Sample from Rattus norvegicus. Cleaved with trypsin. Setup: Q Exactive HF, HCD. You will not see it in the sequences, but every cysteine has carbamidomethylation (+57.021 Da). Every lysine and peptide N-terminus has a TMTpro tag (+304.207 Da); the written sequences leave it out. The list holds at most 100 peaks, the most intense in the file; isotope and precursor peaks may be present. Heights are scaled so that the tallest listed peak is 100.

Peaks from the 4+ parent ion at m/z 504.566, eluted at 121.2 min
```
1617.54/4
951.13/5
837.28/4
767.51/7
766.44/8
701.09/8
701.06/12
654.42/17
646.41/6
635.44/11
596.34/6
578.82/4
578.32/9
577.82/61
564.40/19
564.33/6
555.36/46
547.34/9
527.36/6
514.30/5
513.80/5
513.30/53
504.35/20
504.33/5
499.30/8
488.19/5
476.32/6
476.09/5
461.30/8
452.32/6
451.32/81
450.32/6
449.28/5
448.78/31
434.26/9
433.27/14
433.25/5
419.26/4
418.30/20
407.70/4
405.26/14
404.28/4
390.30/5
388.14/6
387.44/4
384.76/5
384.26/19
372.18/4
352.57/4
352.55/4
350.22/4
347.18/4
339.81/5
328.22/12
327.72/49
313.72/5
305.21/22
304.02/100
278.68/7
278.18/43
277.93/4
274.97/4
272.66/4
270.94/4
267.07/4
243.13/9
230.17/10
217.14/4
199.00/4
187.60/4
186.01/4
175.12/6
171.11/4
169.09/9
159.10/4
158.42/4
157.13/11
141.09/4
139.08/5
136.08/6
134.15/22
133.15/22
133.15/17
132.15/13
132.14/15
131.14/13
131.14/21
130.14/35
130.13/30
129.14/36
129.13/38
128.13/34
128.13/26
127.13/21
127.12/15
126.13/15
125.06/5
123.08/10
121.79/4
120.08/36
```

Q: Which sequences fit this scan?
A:
1. LHVLEEELLALK, probability 99%

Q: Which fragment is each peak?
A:
451.32  y1
564.40  y2
635.44  y3
418.30  b1
555.36  b2
278.18  b2^2
654.42  b3
327.72  b3^2
767.51  b4
384.26  b4^2
448.78  b5^2
513.30  b6^2
577.82  b7^2
390.30  a1
527.36  a2
243.13  LE internal
350.22  HVL internal
372.18  LEE internal
388.14  EEE internal
305.21  tag ion
126.13  reporter
127.12  reporter
127.13  reporter
128.13  reporter
128.13  reporter
129.13  reporter
129.14  reporter
130.13  reporter
130.14  reporter
131.14  reporter
131.14  reporter
132.14  reporter
132.15  reporter
133.15  reporter
133.15  reporter
134.15  reporter
278.68  b2^2 iso1
328.22  b3^2 iso1
384.76  b4^2 iso1
449.28  b5^2 iso1
452.32  y1 iso1
513.80  b6^2 iso1
514.30  b6^2 iso2
578.32  b7^2 iso1
578.82  b7^2 iso2

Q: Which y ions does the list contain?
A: y1, y2 and y3.

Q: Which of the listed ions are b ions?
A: b1, b2, b3, b4, b5, b6 and b7.